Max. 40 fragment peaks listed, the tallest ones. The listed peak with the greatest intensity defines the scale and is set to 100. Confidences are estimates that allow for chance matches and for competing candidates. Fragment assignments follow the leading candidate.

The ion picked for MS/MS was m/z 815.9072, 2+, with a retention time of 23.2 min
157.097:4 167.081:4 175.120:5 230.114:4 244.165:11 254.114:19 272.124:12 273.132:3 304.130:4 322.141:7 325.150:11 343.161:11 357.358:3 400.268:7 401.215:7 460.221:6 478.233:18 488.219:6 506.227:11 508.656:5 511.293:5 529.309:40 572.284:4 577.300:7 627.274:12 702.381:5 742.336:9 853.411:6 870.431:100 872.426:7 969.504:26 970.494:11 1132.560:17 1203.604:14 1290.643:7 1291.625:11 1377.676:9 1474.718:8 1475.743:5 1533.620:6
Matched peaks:
y(2)+ +PK 244.165
y(3)+ +R 400.268
y(4)+ +E 529.309
y(7)+ +PED 870.431
y(8)+ +V 969.504
y(9)+ +Y 1132.560
y(10)+ +A 1203.604
y(11)+ +S 1290.643
y(12)+ +S 1377.676
y(13)+ +P 1474.718
b(2)+ +GV 157.097
y(4)-H2O+ 511.293
y(7)-NH3+ 853.411
internal PSS-H2O 254.114
internal PSS 272.124
internal SAY-H2O 304.130
internal SAY 322.141
internal PSSA 343.161
internal PSSAY 506.227
internal PEDER 627.274
Putative peptide: GVPSSAYVPEDERPK
Match confidence: confident, 99%
Modified residues: none | Calculated mass: 1629.7999 Da | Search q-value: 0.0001 | Protein match: Virulence protein SSD1 (MMYC01_205746, A0A175W0S7) | Protein positions: 1191-1205 | Protein's organism: Madurella mycetomatis | Residues the ladder does not order: G1-V2, P9-D11, P14-K15

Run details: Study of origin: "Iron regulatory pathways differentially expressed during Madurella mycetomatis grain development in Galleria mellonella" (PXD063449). The sample was obtained from Madurella mycetomatis. Experimental condition: strain: MM55; material: mycelia; treatment: iron limitation; time: 7 days; medium: iron-deplete yeast nitrogen base with glucose and glutamine, pH 6.5; extract: SDS lysate, FASP tryptic digest. The proteins underwent trypsin digestion. These are HCD spectra acquired on Q Exactive.